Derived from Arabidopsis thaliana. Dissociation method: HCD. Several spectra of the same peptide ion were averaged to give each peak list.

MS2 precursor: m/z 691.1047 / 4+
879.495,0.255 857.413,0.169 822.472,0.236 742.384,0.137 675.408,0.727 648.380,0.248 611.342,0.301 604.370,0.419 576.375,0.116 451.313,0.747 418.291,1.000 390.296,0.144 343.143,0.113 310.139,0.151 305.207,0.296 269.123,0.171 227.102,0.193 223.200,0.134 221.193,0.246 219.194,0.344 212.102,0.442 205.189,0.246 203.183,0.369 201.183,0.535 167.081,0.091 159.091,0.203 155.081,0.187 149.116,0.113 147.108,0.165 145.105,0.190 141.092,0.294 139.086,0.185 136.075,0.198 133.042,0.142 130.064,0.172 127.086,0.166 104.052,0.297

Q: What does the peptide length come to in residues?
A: Length: 19 residues.

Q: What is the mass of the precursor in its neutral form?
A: First m/z − 1.00728, then × 4: 2760.390 Da.

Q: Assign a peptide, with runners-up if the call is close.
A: (itraq8)-IWAFGPETTGPNMVVDMC(cam)K(itraq8)
Estimated confidence: confident, 99%

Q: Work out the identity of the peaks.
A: 104.052 is imm M | 127.086 is int. GP-28 | 133.042 is imm C(cam) | 155.081 is int. GP | 159.091 is imm W | 212.102 is int. PN | 227.102 is int. PE | 269.123 is int. GPN | 305.207 is intact tag | 343.143 is int. PNM | 390.296 is a1 | 418.291 is b1 | 451.313 is y1 | 576.375 is a2 | 604.370 is b2 | 611.342 is y2 | 675.408 is b3 | 742.384 is y3 | 822.472 is b4 | 857.413 is y4 | 879.495 is b5

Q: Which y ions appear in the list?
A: y1, y2, y3 and y4.

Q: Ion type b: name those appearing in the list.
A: b1, b2, b3, b4 and b5.

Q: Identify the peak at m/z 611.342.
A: Ion y2 is the peak at m/z 611.342: the last 2 residues (CK), charge 1+.

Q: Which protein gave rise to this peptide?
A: Elongation factor 2 (LOS1, Q9ASR1), residues 634 to 652.